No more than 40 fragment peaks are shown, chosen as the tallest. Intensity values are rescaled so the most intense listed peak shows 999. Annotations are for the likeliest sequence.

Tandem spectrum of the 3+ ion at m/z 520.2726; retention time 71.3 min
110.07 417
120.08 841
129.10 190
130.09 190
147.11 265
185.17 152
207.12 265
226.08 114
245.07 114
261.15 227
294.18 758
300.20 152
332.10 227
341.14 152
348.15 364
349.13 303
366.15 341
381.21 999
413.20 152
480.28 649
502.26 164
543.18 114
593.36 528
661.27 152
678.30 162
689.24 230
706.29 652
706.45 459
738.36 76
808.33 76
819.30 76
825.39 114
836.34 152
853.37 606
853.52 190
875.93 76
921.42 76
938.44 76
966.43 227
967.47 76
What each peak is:
110.07	imm(H)
120.08	imm(F)
129.10	y1-H2O
147.11	y1
294.18	y2
349.13	b3-NH3
366.15	b3
381.21	y3
480.28	y4
593.36	y5
706.29	b6
706.45	y6
836.34	b7-NH3
853.37	b7
853.52	y7
938.44	a8
966.43	b8
Rank 1: NNHPNEFLLVSFK 99%
Modifications: none; Precursor mass error: +1.3 ppm; Cleavages seen: 8 of 12; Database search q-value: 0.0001; Neutral mass: 1557.796 Da; Stretches of unproven order: N1-H3, P4-E6

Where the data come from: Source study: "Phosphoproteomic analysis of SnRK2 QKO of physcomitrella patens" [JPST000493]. The sample: organism: Physcomitrella patens. Proteolysis: trypsin. Data were collected on TripleTOF 5600.